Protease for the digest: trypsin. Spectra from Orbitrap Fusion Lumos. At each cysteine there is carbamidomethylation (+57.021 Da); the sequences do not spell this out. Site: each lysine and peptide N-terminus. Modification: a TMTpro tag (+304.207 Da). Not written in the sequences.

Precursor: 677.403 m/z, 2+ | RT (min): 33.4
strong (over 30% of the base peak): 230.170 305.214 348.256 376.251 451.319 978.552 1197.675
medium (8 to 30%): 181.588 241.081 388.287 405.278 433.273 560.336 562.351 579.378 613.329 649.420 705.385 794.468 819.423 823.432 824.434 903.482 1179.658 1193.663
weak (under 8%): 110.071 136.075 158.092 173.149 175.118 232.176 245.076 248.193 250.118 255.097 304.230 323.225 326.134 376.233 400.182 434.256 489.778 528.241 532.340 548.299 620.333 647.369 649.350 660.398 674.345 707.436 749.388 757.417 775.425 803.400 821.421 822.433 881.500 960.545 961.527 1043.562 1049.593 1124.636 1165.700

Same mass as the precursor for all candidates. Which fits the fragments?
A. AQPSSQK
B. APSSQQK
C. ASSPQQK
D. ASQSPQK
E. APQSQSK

APSSQQK, labeled B. How many b and y ions does each candidate match? 7 for A, 12 for B, 9 for C, 7 for D and 6 for E.

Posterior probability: 99%
What each peak is:
cleaved tag	305.214
a1	348.256
b1	376.251
internal PSSQ	400.182
y1	451.319
y6²⁺	489.778
internal PSSQQ	528.241
a3	532.340
b3	560.336
y2-NH3	562.351
y2	579.378
b4	647.369
y3	707.436
b5-H2O	757.417
b5	775.425
y4	794.468
y5	881.500
b6	903.482
y6-H2O	960.545
y6-NH3	961.527
y6	978.552